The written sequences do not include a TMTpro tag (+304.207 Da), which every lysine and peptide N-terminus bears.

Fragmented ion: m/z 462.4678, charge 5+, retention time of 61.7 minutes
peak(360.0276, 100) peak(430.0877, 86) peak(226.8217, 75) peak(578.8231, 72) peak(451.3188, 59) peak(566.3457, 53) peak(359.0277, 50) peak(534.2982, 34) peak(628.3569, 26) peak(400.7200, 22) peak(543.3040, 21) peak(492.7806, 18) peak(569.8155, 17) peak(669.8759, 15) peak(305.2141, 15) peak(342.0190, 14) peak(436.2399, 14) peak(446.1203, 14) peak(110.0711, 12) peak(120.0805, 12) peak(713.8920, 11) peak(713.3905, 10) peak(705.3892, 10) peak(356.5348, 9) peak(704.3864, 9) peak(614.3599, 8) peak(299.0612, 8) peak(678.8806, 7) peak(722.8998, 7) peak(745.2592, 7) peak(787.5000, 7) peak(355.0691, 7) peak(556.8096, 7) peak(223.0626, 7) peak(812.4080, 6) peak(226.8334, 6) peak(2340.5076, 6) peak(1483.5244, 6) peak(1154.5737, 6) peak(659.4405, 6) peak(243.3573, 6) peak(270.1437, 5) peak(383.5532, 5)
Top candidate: RSHDALTAVTSLSVDK
How sure: 99%
Molecular formula: C87[13C]14H172N24[15N]4O32 | Precursor mass error: -0.8 ppm | Bond coverage: 9 of 15 | Precursor neutral mass: 2307.303 Da | Residues whose order the peaks leave open: R1-D4, S11-V14
Assigned peaks: 578.8231 = b8 2+; 451.3188 = y1; 566.3457 = y2; 534.2982 = b7-H2O 2+; 628.3569 = b9 2+; 400.7200 = b4 2+; 543.3040 = b7 2+; 492.7806 = b6 2+; 569.8155 = b8-H2O 2+; 669.8759 = b10-H2O 2+; 305.2141 = tag ion; 436.2399 = b5 2+; 110.0711 = imm H; 713.8920 = b11-H2O 2+ isotope; 713.3905 = b11-H2O 2+; 678.8806 = b10 2+

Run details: Proteins were subjected to digestion with trypsin. Instrument of acquisition: Orbitrap Fusion Lumos.